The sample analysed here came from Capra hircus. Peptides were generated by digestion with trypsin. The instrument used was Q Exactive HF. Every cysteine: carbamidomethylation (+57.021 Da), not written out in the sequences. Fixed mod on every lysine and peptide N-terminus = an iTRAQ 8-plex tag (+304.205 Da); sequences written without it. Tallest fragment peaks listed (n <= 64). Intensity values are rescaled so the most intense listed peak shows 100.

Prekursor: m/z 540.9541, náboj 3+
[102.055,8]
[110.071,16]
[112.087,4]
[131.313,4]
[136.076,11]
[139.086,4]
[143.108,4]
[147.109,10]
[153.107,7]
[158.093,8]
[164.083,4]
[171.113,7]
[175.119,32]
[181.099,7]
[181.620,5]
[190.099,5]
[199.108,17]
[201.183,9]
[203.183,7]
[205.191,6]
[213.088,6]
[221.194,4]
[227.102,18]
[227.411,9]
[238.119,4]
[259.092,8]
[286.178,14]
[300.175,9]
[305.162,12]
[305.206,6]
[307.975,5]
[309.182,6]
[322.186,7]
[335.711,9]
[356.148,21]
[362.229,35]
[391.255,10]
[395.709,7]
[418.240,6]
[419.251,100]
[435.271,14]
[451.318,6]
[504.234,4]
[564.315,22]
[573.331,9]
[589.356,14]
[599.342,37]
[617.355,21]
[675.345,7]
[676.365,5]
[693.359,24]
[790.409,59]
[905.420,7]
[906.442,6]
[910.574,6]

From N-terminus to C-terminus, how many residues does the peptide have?
Residues: 12.

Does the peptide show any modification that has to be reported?
No.

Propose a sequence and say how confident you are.
GGPTVDPEELFR
Probability: 99%

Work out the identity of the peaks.
y1 175.12
y2 322.19
y3 435.27
y4 564.32
y5 693.36
y6 790.41
y6 2+ 395.71
y7 905.42
b1 362.23
b2 419.25
b4 617.36
y1-NH3 158.09
y2-NH3 305.16
y3-NH3 418.24
y5-H2O 675.35
b4-H2O 599.34
a2 391.26
a4 589.36
PT-CO internal 171.11
PT-H2O internal 181.10
PT internal 199.11
DP internal 213.09
PE internal 227.10
EE internal 259.09
imm E 102.06
imm R-NH3 112.09

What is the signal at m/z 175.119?
mz=175.119; ion=y1; description=the last residue (R), charge 1+